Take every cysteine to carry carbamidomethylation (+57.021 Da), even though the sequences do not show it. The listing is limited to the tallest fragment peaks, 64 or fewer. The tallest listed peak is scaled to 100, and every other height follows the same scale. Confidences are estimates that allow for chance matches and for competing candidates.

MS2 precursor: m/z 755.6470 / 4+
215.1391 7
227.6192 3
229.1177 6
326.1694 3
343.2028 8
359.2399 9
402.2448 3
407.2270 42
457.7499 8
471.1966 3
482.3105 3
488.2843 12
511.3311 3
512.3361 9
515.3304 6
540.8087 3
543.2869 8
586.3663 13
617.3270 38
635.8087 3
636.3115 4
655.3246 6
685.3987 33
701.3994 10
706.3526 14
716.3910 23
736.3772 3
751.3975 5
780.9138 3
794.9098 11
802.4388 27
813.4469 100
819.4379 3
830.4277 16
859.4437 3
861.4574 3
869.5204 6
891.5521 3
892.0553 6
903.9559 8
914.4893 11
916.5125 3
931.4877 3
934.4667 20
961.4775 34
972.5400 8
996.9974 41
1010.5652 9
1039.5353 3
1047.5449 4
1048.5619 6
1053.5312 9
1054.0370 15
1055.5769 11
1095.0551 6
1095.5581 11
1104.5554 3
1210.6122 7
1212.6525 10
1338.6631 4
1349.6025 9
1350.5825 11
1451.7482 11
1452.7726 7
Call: RLGTDYIDLYQLHAFDALTPVEEALR [0.99]
Precursor mass error: +4.6 ppm; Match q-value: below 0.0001; Protein match: Oxidoreductase, aldo/keto reductase family (MXAN_7043, Q1CWR7); Taxon: Myxococcus xanthus; Residues the ladder does not order: R1-D5, A24-R26
Assigned peaks:
215.14 → internal LT
229.12 → internal ID
326.17 → internal PVE
359.24 → y3
407.23 → y7(2+)
457.75 → y8(2+)
471.20 → internal HAFD
488.28 → y4
540.81 → y10-H2O(2+)
543.29 → b5
617.33 → y5
706.35 → b6
716.39 → y6
736.38 → b19(3+)
751.40 → prec-NH3(4+)
794.91 → b13(2+)
813.45 → y7
819.44 → b7
830.43 → b14(2+)
903.96 → b15(2+)
914.49 → y8
934.47 → b8
961.48 → b16(2+)
997.00 → b17(2+)
1010.57 → y9-NH3
1047.54 → b9
1053.53 → b18(2+)
1054.04 → b18(2+) M+1
1095.06 → b19-H2O(2+)
1095.56 → b19-NH3(2+)
1210.61 → b10
1338.66 → b11
1451.75 → b12
Another precursor seems to contribute: STWNFHLGGEYGITDALQVR (3+), giving y3 402.24, y4 515.33, y5 586.37, y6 701.40, y7 802.44

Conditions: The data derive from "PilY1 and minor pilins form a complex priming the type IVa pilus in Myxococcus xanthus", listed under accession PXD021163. Species sampled: Myxococcus xanthus DK 1622. Experimental condition: strain: DK1622 derivative. Digestion was done with trypsin. Run on Q Exactive.